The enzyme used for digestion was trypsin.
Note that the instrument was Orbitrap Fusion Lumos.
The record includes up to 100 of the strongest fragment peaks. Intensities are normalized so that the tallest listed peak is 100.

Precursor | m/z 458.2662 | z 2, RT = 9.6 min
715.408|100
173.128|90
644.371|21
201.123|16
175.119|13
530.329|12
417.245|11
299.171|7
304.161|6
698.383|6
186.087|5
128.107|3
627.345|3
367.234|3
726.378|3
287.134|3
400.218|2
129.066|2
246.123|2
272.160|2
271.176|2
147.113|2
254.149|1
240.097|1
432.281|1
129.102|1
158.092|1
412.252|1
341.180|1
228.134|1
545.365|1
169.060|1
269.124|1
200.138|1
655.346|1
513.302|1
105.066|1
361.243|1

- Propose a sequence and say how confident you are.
  SIANLIER
Confidence in the match: 99%

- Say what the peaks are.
  y1-NH3 (158.092); a2 (173.128); y1 (175.119); int AN (186.087); int NL-CO (200.138); b2 (201.123); int NL (228.134); b3-H2O (254.149); b3 (272.160); y2-NH3 (287.134); int IAN (299.171); y2 (304.161); y3-NH3 (400.218); int IANL (412.252); y3 (417.245); y4-NH3 (513.302); y4 (530.329); y5-NH3 (627.345); y5 (644.371); y6-NH3 (698.383); y6 (715.408)

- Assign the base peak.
  m/z 715.408 is identified as y6, representing the last 6 residues (ANLIER), charge 1+.

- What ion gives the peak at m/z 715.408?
  What appears at m/z 715.408 is y6, namely the last 6 residues (ANLIER), charge 1+.